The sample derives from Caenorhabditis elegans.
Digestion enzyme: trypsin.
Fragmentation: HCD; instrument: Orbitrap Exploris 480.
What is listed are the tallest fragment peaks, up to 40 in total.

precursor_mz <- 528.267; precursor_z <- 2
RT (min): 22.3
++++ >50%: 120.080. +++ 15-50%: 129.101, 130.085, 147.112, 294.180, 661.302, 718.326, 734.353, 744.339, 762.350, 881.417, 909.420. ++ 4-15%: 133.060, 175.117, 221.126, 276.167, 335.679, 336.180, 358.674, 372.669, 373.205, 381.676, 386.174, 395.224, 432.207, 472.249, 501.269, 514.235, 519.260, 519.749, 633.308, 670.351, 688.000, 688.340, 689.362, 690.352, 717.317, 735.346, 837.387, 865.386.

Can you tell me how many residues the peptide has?
Residue count: 9.

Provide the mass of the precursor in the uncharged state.
Using (m/z − 1.00728) × 2, the mass is 1054.519 Da.

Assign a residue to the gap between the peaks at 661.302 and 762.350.
For a gap of 101.048, the match is threonine (T), with residue mass 101.048.

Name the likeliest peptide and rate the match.
RNDAGFTFK
P(correct): 0.99

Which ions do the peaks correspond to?
147.112 is y1, 294.180 is y2, 395.224 is y3, 670.351 is y6, 335.679 is y6²⁺, 386.174 is b3, 514.235 is b5, 661.302 is b6, 762.350 is b7, 381.676 is b7²⁺, 909.420 is b8, 129.101 is y1-H2O, 130.085 is y1-NH3, 276.167 is y2-H2O, 881.417 is y8-H2O, 744.339 is b7-H2O, 372.669 is b7-H2O²⁺, 633.308 is a6, 734.353 is a7, 519.260 is precursor-H2O²⁺, 519.749 is precursor-NH3²⁺, 120.080 is immonium F

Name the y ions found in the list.
y1, y2, y3 and y6.

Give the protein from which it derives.
Eukaryotic translation initiation factor 3 subunit D (eif-3.D, P30642), residues 354 to 362.

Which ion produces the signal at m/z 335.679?
That peak, m/z 335.679, is y6²⁺: the last 6 residues (AGFTFK), charge 2+.